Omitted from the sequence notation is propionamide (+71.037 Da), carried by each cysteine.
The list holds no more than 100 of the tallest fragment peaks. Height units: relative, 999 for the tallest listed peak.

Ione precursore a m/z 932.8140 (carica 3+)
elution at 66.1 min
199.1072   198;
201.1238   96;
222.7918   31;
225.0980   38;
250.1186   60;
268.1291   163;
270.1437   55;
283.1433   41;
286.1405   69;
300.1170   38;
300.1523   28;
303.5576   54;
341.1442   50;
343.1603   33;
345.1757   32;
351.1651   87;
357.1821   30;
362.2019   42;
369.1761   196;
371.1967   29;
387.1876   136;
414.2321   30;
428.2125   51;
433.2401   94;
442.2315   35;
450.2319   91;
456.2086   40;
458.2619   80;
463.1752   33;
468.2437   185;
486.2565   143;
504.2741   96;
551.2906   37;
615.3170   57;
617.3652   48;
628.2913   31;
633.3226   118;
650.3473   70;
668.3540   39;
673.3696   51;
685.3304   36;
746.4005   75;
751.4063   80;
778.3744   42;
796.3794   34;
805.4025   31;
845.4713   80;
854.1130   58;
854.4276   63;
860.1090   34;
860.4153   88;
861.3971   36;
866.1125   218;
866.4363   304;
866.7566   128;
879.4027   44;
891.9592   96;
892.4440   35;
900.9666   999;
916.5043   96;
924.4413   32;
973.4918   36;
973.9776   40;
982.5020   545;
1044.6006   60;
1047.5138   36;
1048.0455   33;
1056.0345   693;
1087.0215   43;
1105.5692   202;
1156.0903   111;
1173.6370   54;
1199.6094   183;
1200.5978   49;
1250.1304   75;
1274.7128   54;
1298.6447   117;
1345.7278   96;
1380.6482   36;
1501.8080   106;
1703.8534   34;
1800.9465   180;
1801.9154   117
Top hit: SIPTSTVFYPSDGVATEKAVELAANTK (confidence 0.99)
Elemental formula: C124H198N30O43 | Precursor error: -1.0 ppm | Explained intensity: 73% | Source protein: Transketolase (TKT, A7Z014) | Residues: 439-465 | Taxon: Bos taurus
Identified fragments:
900.97 → y18^2+
1056.03 → y20^2+
982.50 → y19^2+
866.11 → y25^3+
1105.57 → y21^2+
199.11 → int PT
468.24 → b5-H2O
1199.61 → y23^2+
1800.95 → y18
268.13 → int PTS-H2O
486.26 → b5
387.19 → int PTST
633.32 → int PTSTVF
1298.64 → y25^2+
1156.09 → y22^2+
1501.81 → y15
1345.73 → y13
201.12 → b2
891.96 → y18-H2O^2+
916.50 → y9
504.27 → y5
433.24 → y4
458.26 → a5
751.41 → y15^2+
845.47 → y8
746.40 → y7
1250.13 → y24^2+
286.14 → int PTS
1044.60 → y10
1173.64 → y11
1274.71 → y12
673.37 → y13^2+
617.37 → y6
362.20 → y3
456.21 → int PSDGV
973.98 → y19-NH3^2+
668.35 → b7-H2O
300.12 → int PSD
973.49 → y19-H2O^2+
1047.51 → y20-NH3^2+
892.44 → y18-NH3^2+
1703.85 → y17
343.16 → int DGVA
345.18 → y3-NH3
414.23 → y8-H2O^2+
300.15 → int AVE

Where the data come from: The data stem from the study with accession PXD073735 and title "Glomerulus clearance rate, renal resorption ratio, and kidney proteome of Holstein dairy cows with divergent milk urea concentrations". Sample species: Bos taurus. Conditions of this sample: strain: German Holstein; material: kidney cortex and medulla; medium: total mixed ration, 15% crude protein. Proteins were cut into peptides with trypsin. Which instrument? Q Exactive HF.